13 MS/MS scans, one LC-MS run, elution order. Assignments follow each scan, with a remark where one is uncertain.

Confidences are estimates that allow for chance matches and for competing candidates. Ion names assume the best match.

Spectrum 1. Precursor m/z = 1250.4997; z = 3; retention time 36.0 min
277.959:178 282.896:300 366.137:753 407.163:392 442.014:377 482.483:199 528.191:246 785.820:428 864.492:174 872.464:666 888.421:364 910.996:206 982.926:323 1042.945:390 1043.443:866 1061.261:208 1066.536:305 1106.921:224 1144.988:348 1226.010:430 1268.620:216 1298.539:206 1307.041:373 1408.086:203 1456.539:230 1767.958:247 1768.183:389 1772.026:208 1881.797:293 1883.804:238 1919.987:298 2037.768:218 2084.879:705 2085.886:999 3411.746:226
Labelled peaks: -
Possible identities: not identified

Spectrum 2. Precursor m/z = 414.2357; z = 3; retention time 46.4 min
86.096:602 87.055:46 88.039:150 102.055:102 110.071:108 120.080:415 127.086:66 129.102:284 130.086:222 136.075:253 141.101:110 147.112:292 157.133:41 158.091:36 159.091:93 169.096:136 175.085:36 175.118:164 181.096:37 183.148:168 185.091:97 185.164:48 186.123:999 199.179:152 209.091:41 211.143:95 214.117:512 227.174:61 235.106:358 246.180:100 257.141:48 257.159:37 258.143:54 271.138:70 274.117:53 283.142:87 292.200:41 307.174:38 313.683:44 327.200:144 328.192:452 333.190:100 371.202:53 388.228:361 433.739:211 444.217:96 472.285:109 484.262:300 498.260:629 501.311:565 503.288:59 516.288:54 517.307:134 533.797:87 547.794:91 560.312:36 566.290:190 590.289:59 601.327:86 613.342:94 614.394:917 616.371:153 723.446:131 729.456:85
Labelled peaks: -
Possible identities: no reliable match

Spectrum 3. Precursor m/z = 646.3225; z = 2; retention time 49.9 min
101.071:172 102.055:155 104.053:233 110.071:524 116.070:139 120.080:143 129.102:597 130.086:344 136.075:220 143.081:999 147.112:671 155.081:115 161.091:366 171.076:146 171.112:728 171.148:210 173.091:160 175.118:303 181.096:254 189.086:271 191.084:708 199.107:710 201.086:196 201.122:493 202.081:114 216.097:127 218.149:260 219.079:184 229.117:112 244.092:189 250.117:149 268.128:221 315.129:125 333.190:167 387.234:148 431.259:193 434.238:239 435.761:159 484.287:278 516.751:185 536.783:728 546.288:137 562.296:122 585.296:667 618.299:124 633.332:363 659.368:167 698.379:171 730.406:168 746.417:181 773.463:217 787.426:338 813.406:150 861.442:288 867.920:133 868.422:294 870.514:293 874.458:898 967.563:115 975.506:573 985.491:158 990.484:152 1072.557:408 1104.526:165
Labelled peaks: -
Possible identities: unidentified

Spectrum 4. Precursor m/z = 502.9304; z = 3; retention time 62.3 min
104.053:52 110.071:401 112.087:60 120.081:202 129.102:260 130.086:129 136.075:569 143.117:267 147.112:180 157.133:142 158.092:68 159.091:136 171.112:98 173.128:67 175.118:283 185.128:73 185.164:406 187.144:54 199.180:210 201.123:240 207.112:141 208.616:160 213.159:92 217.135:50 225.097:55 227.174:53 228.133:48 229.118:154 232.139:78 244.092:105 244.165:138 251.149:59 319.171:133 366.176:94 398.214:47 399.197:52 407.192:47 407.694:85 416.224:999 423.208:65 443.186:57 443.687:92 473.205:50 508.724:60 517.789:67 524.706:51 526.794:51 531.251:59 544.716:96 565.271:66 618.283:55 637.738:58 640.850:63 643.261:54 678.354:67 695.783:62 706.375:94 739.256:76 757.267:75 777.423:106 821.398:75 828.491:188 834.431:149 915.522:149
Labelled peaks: -
Possible identities: unknown

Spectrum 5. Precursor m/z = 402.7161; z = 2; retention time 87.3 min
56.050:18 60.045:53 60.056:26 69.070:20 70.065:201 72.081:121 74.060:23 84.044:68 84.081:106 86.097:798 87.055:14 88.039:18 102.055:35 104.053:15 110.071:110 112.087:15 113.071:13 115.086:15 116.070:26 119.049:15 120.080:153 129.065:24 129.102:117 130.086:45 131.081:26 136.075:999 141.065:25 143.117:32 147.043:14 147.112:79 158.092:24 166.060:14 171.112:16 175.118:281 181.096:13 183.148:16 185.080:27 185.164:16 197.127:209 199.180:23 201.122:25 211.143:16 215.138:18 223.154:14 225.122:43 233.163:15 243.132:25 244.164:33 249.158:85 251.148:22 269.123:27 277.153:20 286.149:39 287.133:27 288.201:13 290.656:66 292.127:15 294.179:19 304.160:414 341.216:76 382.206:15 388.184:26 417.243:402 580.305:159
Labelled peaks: -
Possible identities: no peptide assigned

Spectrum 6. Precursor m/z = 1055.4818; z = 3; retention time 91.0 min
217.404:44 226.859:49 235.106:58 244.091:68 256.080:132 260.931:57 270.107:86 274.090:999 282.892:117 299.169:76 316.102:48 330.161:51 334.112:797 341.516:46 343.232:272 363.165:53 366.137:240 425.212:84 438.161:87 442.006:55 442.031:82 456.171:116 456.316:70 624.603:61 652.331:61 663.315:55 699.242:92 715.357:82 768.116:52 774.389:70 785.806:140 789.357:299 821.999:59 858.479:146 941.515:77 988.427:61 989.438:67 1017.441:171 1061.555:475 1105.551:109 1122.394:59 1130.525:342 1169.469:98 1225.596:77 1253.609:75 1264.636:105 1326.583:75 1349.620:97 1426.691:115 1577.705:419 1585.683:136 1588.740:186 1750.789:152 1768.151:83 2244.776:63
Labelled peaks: -
Possible identities: unknown

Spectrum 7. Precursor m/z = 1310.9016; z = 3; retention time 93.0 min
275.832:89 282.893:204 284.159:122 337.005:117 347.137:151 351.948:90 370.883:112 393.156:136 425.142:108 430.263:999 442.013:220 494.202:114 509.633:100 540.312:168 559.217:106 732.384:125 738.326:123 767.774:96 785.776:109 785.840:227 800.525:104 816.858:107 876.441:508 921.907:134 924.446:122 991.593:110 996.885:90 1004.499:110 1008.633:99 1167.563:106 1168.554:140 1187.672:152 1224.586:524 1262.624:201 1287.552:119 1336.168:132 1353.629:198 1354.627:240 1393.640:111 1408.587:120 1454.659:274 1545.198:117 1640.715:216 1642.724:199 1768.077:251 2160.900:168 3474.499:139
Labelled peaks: -
Possible identities: no confident match

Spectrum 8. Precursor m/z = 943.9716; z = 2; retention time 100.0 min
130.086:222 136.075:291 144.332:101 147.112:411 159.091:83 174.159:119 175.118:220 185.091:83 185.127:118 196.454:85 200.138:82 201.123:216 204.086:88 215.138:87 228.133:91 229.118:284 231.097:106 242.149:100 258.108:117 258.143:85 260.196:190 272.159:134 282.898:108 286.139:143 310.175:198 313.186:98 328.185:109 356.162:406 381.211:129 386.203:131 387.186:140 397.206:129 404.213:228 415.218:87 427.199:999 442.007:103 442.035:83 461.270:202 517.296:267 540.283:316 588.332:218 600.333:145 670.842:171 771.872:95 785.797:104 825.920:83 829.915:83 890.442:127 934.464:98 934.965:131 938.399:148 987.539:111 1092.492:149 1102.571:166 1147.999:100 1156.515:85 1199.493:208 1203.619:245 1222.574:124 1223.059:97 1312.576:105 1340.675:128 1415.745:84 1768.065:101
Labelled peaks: -
Possible identities: no peptide assigned

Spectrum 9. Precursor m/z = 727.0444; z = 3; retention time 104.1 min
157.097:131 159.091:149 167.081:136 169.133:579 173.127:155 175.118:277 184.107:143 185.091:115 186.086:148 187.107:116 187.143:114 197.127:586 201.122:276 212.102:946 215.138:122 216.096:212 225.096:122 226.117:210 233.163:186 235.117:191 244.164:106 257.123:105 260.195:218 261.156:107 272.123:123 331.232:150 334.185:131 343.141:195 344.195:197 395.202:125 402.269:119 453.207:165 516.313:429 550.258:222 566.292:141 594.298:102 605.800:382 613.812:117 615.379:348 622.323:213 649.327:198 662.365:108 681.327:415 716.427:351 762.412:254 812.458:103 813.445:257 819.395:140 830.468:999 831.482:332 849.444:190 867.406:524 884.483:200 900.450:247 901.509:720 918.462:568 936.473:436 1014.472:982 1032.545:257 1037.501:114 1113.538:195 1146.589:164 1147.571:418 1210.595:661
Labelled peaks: -
Possible identities: none found

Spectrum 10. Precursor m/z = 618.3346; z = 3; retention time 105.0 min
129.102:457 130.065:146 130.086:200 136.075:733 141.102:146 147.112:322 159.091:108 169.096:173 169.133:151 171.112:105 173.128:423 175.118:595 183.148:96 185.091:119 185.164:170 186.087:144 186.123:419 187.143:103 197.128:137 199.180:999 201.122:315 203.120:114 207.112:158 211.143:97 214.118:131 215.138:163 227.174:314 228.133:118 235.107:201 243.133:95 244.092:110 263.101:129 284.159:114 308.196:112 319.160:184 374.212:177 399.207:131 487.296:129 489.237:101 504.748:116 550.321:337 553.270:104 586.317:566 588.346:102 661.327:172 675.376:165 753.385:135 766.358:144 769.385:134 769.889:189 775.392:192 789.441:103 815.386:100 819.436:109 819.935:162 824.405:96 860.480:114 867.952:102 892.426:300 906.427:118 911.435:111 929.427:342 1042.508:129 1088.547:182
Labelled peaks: -
Possible identities: unidentified

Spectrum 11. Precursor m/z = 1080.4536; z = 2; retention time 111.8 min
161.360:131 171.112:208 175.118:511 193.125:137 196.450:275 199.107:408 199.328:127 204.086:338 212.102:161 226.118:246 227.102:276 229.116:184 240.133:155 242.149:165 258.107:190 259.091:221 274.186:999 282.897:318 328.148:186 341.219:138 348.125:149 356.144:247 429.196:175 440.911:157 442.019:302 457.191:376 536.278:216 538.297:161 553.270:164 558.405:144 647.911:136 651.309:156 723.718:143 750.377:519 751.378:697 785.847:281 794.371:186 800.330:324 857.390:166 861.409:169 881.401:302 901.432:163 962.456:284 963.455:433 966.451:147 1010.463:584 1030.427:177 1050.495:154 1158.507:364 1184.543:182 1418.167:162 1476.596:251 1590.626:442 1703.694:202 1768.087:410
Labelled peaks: -
Possible identities: not identified
Some peaks fit a peptide that may have been co-isolated: TPEELDDSDFETEDFDVR (2+), giving y(1) 175.118, b(2) 199.107, y(2) 274.186, b(3) 328.148, b(4) 457.191, y(5) 651.309, b(7) 800.330, y(7) 881.401

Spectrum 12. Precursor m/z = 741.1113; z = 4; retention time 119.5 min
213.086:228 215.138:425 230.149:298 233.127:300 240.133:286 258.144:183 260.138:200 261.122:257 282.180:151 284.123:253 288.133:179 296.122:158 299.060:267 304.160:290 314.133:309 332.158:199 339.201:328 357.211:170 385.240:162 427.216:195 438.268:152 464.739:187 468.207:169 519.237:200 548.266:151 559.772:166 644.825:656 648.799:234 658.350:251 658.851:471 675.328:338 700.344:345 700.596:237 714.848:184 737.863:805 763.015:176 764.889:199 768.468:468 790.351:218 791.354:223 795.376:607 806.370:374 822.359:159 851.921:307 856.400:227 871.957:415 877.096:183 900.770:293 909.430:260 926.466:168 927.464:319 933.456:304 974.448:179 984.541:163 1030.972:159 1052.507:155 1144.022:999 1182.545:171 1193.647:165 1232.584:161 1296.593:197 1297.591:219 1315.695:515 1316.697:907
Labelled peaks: -
Possible identities: no reliable match

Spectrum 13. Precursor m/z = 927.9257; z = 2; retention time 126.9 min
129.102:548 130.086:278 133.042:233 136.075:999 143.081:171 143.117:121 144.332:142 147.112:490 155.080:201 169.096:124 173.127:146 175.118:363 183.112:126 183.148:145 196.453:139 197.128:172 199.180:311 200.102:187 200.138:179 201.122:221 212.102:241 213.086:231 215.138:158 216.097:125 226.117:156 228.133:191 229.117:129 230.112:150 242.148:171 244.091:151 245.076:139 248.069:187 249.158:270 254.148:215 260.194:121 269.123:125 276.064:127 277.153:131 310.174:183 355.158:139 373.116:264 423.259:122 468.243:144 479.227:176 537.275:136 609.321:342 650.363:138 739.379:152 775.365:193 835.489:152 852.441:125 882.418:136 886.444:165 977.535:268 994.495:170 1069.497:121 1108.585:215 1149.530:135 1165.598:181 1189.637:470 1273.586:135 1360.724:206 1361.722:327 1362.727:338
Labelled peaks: -
Possible identities: unknown

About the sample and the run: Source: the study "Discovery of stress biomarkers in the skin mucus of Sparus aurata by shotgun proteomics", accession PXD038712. In terms of species, the sample is from Sparus aurata. Recorded for this sample: material: skin mucus; treatment: hypoxia. The peptides result from digestion with trypsin. Run on Q Exactive.